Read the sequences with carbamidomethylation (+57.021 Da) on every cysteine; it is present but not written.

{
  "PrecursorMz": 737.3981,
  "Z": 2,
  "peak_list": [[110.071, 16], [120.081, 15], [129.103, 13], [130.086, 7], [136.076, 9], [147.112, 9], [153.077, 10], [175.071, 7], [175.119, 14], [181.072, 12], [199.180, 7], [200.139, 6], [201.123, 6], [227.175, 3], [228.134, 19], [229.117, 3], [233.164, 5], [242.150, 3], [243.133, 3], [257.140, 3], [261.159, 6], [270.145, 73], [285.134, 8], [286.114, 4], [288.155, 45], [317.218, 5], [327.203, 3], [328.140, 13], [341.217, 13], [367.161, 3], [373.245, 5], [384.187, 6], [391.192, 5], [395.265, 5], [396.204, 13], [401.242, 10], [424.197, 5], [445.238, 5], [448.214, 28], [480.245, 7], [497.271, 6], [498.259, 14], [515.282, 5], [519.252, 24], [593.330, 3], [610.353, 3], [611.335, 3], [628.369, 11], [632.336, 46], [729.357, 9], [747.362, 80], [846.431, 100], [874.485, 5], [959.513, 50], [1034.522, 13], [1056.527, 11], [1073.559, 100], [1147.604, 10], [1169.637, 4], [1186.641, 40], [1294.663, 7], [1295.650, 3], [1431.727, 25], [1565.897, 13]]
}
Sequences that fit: {"SSIINLVDLAGSER": 0.50, "TSVINLVDLAGSER": 0.45}
Labelled peaks (best match): 175.071 b2+ | 175.119 y1+ | 199.180 internal II-CO | 200.139 internal IN-CO | 201.123 internal SI | 227.175 internal II | 228.134 internal IN | 229.117 internal DL | 242.150 internal LAG | 270.145 b3-H2O+ | 288.155 b3+ | 327.203 internal NLV | 341.217 internal IIN | 373.245 a4+ | 391.192 y3+ | 401.242 b4+ | 448.214 y4+ | 497.271 b5-H2O+ | 498.259 b5-NH3+ | 515.282 b5+ | 519.252 y5+ | 610.353 b6-H2O+ | 611.335 b6-NH3+ | 628.369 b6+ | 632.336 y6+ | 729.357 y7-H2O+ | 747.362 y7+ | 846.431 y8+ | 959.513 y9+ | 1056.527 y10-NH3+ | 1073.559 y10+ | 1186.641 y11+

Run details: Material from Nematostella vectensis was analysed. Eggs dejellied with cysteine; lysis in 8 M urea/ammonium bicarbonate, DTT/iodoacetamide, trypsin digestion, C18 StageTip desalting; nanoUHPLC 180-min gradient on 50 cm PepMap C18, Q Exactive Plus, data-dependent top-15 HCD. Cleaved with trypsin. Note that fragments of known charge are reported as if singly charged.